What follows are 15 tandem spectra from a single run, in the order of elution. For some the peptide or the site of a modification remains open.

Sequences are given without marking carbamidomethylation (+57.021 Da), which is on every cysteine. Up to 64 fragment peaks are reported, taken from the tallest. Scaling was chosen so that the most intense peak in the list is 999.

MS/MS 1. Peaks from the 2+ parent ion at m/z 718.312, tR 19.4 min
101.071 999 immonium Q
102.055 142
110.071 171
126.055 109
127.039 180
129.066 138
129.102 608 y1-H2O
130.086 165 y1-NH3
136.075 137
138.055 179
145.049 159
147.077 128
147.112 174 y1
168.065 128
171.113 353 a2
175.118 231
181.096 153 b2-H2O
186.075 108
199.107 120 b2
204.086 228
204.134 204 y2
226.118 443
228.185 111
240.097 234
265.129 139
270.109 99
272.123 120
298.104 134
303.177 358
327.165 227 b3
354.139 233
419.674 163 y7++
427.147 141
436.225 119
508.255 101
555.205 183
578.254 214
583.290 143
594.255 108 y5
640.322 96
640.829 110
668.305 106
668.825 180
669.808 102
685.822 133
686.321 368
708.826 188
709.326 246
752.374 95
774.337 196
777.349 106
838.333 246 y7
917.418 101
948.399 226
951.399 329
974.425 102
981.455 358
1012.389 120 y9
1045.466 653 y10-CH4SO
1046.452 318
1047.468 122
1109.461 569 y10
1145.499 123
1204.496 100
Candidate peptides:
#1 TPQPSSPM[+15.9949]DQM[+15.9949]GK (prob. 99%)

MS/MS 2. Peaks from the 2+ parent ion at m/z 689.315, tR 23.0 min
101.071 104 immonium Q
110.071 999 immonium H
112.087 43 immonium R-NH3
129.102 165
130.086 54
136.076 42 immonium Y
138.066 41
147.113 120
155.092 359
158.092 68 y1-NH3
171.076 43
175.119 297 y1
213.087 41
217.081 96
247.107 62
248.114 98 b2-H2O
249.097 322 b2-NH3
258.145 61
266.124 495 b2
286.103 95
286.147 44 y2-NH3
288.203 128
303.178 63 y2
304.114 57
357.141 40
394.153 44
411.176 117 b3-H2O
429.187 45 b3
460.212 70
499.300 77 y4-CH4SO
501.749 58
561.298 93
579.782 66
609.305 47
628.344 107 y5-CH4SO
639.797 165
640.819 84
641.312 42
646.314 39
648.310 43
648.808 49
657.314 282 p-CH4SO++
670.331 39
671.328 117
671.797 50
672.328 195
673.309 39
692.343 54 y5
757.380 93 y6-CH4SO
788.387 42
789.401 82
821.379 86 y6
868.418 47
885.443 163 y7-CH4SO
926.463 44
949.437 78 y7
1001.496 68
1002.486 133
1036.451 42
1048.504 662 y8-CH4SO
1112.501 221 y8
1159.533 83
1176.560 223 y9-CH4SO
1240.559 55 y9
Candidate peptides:
#1 HQYQEEM[+15.9949]IQR (prob. 99%)

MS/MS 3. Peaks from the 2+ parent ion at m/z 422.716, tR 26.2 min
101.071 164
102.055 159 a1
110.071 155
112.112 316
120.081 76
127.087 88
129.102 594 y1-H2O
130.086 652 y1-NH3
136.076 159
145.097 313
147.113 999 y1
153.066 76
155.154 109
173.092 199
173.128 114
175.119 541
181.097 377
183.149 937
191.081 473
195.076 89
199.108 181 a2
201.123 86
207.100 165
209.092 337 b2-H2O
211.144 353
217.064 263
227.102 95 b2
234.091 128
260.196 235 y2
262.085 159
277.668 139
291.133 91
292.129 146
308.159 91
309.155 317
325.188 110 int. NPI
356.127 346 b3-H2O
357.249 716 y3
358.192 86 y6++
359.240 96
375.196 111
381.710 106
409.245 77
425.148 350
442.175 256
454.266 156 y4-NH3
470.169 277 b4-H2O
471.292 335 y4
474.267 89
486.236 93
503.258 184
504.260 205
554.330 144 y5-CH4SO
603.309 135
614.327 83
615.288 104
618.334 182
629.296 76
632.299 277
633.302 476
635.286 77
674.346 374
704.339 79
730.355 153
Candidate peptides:
#1 EPM[+15.9949]NPIK (prob. 99%)

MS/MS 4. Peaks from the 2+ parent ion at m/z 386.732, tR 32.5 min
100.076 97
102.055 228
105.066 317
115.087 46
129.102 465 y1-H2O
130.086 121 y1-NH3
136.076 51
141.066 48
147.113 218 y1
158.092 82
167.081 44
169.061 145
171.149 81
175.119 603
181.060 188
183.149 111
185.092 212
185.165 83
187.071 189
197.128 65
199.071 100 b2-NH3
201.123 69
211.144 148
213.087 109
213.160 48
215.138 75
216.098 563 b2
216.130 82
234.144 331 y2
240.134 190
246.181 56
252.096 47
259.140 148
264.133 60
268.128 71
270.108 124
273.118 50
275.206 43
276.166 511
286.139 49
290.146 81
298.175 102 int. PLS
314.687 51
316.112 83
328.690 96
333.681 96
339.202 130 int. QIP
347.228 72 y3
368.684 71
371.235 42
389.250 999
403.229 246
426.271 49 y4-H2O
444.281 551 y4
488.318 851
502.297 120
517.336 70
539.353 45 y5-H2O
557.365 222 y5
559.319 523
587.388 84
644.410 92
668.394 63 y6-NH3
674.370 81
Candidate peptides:
#1 SQIPLSK (prob. 90%)
Probably mixed in: DPGVLDR, 2+, precursor 386.20. Ions: y1 175.119, b2 213.087, b3 270.108, y2 290.146, y3 403.229, y4 502.297, y5 559.319

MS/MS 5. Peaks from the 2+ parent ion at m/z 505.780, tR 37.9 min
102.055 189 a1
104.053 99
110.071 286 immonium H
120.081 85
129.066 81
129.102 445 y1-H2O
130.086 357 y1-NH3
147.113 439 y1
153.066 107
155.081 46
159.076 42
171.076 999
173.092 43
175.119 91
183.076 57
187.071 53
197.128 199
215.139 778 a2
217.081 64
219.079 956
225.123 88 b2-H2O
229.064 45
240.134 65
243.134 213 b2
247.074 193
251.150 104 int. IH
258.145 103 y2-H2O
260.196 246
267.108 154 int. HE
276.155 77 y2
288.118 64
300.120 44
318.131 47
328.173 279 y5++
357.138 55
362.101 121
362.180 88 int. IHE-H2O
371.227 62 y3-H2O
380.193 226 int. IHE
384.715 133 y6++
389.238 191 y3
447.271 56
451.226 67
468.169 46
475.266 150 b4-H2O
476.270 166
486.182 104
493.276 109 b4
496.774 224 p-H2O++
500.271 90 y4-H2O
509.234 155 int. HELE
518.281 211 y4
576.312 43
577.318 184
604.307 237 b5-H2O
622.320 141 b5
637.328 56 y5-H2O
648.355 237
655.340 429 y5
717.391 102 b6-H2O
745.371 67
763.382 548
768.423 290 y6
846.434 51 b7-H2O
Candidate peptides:
#1 EIIHELEK (prob. 99%)
Probably mixed in: DMDATSELK, 2+, precursor 505.23. Ions: b2 247.074, y2 260.196, b3 362.101, y4 476.270, y5 577.318, y6 648.355, y7 763.382

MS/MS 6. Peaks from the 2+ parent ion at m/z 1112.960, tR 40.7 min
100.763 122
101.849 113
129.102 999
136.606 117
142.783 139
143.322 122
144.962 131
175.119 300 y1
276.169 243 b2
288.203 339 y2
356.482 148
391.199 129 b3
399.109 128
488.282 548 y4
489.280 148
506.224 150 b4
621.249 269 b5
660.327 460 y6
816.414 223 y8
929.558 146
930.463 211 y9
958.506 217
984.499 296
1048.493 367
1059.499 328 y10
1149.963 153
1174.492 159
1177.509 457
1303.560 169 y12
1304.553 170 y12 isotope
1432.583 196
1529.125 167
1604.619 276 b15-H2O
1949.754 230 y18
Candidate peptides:
#1 FKDDDGDEEDENGVGDAELR (prob. 99%)

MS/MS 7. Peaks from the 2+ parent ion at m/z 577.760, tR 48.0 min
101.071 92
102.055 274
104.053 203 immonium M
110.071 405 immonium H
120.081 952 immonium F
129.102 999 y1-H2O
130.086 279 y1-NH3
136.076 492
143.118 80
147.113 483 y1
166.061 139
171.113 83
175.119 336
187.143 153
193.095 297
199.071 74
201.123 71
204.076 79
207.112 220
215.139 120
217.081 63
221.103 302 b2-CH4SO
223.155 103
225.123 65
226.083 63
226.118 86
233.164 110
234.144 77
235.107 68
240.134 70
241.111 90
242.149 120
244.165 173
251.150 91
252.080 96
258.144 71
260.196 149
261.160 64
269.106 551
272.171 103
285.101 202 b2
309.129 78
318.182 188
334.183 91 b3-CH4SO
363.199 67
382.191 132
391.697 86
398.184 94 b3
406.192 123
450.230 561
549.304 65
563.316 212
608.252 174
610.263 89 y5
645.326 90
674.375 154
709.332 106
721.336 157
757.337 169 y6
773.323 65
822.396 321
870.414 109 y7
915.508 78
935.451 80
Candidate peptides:
#1 M[+15.9949]HIFSMNMK (prob. 75%)
#2 MHIFSM[+15.9949]NMK (prob. 15%)
#3 MHIFSMNM[+15.9949]K (prob. 10%)
Localization is not certain.

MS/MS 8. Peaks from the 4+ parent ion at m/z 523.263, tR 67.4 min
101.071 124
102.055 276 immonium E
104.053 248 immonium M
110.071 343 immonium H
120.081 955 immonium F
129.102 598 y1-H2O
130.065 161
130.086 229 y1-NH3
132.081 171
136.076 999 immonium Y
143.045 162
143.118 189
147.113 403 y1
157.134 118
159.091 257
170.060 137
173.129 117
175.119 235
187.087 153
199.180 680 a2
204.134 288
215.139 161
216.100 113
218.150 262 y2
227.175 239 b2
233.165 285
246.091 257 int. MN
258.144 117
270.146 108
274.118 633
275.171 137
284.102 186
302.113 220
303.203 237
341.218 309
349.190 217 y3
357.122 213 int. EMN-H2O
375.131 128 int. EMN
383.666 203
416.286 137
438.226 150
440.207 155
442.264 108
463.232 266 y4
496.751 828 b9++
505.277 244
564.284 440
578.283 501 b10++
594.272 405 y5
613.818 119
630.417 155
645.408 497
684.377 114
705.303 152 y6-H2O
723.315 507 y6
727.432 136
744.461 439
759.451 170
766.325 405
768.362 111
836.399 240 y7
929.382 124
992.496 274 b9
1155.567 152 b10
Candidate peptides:
#1 LLGFHTHADYVLEMNMAK (prob. 99%)

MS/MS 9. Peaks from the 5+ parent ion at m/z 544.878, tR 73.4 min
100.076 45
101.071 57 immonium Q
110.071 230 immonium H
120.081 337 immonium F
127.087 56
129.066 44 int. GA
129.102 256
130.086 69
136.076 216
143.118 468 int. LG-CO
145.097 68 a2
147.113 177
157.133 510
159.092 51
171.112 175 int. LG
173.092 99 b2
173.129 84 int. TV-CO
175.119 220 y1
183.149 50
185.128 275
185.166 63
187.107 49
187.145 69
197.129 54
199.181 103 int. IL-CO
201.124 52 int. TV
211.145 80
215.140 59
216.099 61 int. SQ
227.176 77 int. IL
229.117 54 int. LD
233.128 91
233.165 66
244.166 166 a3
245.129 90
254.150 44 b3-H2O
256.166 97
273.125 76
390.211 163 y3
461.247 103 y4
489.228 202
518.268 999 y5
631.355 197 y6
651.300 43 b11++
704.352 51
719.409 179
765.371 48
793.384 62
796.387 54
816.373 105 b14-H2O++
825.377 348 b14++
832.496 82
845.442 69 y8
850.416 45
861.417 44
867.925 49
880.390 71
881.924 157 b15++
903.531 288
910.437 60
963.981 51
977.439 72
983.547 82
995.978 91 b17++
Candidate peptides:
#1 ATVTQM[+15.9949]EHHHLFSNILDVLGASQR (prob. 90%)

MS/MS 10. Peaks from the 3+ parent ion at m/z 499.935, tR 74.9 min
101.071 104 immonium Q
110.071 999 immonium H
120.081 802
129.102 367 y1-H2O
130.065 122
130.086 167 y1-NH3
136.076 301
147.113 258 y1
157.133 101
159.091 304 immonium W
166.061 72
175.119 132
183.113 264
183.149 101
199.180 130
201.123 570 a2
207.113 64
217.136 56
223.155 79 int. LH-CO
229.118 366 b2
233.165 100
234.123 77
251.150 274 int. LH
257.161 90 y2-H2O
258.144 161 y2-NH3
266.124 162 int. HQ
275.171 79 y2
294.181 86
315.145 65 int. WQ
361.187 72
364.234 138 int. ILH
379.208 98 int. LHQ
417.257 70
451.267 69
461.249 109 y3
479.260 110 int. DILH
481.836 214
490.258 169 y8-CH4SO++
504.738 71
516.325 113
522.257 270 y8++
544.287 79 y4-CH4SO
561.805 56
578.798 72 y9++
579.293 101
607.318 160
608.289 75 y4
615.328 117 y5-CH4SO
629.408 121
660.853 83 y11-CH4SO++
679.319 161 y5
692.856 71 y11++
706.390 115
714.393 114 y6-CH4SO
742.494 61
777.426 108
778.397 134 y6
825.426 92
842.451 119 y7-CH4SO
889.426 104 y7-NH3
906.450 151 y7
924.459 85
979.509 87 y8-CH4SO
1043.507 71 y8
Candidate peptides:
#1 LDILHQVAM[+15.9949]WQK (prob. 99%)

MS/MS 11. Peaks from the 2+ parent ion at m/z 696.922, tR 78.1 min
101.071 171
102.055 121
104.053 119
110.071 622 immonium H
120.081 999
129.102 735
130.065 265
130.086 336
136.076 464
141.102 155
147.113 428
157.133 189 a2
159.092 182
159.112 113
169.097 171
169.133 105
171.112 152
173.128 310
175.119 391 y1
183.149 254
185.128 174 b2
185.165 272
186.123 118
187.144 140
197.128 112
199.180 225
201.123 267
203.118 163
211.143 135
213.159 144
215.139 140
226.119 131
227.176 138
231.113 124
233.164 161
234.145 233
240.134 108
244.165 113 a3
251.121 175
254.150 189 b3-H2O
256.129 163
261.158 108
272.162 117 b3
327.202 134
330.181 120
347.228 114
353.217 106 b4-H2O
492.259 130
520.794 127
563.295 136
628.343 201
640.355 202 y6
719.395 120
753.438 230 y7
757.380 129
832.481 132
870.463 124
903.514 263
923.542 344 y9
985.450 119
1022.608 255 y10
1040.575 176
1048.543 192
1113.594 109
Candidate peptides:
#1 IASVVGILGHLASR (prob. 99%)

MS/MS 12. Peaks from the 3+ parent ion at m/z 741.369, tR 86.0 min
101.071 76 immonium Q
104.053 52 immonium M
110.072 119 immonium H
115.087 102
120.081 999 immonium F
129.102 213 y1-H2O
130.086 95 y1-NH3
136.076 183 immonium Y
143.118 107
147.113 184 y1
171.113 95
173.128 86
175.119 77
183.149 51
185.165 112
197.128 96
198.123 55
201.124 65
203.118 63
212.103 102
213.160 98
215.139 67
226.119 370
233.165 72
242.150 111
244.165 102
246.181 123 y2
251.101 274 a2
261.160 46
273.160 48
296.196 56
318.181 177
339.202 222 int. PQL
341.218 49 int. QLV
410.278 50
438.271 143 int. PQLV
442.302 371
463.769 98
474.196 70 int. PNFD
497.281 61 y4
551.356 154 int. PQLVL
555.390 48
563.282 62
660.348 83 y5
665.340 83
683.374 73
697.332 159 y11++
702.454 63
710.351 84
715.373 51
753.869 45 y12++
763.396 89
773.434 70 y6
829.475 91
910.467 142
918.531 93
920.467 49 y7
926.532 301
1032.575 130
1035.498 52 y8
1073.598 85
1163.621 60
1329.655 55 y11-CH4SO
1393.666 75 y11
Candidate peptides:
#1 DYPQLVLPNFDM[+15.9949]LYNHVK (prob. 99%)
Probably mixed in: SIKDYGVFIQFPSGLSGLAPK, 3+, precursor 742.08. Ions: b2 201.124, y2 244.165, b7 763.396, y9 829.475, b8 910.467, y10 926.532, y11 1073.598

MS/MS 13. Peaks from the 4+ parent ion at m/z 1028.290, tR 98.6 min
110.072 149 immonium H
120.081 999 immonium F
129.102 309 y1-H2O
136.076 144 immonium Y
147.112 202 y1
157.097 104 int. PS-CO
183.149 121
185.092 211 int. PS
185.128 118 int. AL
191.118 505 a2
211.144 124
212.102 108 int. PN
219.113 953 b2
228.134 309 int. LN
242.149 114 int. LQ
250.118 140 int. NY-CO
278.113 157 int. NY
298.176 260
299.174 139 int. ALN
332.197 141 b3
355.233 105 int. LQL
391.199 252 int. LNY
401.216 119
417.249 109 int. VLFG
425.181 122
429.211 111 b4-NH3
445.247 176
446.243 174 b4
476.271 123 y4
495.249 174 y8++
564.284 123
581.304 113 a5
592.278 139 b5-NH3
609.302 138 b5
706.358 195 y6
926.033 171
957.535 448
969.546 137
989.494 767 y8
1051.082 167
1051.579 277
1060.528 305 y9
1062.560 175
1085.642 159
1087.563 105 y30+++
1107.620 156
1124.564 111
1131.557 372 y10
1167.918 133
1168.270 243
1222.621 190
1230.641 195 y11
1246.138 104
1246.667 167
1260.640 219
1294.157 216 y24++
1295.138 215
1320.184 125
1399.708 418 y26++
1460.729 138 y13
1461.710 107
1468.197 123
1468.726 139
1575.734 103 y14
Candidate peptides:
#1 FALNYLQLLVHPNPPSVLFGADKDTEVAAPWTEETVK (prob. 90%)

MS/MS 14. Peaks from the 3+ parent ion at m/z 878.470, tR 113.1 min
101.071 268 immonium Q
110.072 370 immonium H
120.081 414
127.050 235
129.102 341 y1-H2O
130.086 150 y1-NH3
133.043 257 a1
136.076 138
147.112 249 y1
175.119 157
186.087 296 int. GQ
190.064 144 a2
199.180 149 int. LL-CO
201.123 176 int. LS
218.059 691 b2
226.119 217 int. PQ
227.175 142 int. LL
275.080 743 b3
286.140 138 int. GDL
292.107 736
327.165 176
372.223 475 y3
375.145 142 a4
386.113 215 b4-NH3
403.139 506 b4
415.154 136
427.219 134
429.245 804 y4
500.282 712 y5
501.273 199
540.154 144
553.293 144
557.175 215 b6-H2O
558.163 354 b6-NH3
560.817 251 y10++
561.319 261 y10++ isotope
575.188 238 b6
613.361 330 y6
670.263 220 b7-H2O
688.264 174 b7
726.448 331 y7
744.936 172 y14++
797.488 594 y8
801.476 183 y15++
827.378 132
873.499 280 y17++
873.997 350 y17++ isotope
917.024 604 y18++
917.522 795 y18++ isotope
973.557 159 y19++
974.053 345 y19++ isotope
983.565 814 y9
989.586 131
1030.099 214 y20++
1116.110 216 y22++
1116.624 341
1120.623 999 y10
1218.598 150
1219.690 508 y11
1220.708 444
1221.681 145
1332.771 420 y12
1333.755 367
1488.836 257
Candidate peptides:
#1 CGGQGDLLSGSLGVLVHWALLAGPQK (prob. 99%)

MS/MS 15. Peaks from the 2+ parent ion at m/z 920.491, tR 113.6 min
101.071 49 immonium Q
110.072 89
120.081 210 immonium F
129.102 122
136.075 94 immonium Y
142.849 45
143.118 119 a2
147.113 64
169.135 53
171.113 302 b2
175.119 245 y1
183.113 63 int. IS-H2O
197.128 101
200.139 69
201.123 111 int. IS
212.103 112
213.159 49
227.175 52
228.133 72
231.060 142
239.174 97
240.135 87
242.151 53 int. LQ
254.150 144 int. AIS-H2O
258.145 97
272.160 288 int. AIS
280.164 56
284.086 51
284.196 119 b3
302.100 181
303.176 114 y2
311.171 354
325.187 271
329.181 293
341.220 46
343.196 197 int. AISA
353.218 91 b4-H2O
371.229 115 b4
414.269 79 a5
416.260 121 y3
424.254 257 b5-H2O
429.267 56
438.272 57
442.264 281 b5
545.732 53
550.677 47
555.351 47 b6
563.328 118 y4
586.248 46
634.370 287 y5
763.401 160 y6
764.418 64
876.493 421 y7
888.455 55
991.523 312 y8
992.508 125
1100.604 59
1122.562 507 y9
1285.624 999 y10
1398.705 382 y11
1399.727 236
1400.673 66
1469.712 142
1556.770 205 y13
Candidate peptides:
#1 VAISAIYMDLEAFLQR (prob. 99%)

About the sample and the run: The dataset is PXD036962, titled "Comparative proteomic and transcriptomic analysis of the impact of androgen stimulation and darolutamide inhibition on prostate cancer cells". Species: Homo sapiens. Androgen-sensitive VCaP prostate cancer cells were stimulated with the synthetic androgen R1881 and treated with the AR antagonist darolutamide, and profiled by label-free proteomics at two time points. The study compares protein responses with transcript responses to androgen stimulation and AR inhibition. Sample details: strain: VCaP; material: prostate cancer cell line. Digestion enzyme: trypsin. Fragmentation: HCD; instrument: Q Exactive Plus.